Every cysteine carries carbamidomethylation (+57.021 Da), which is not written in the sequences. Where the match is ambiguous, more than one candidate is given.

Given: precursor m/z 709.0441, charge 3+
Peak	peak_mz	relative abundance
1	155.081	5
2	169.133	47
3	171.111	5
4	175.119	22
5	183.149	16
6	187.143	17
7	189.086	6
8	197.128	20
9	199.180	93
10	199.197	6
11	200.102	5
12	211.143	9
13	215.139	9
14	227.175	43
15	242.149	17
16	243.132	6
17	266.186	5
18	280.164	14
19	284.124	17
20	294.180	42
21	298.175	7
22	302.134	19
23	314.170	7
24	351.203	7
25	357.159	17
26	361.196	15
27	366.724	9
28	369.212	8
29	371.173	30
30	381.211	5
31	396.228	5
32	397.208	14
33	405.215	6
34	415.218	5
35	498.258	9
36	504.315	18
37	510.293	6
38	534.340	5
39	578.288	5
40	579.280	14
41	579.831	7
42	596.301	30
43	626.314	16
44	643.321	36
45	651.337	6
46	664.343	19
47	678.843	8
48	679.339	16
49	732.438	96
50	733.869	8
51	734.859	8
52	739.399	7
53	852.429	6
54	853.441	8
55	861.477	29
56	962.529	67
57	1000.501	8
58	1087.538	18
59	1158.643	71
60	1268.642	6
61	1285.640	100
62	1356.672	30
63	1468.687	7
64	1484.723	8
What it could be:
- LLEATIQAPTSFNIQHWR: 0.99
Chemical formula: C97H149N27O27
Explained intensity: 39%
Bonds covered: 12 of 17
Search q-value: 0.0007
Measured neutral mass: 2124.110 Da
Order not fixed by the main ion series: E3-I6, P9-T10
Peaks accounted for:
175.12 y1
199.18 a2
227.18 b2
284.12 internal EAT-18
302.13 internal EAT
314.17 internal LEA
361.20 y2
415.22 internal LEAT
498.26 y3
510.29 b5-18
626.31 y4
643.32 y10^2+
678.84 y11^2+
733.87 y12-18^2+
739.40 y5
853.44 y6
1000.50 y7
1087.54 y8
1285.64 y10
1356.67 y11
1484.72 y12

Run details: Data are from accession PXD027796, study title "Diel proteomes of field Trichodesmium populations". Experimental condition: organism: Trichodesmium; material: colonies of mixed morphology; setting: open ocean surface, subtropical Atlantic; extract: SDS protein extract, tryptic digest. The digestion used trypsin. Data acquired on Q Exactive HF.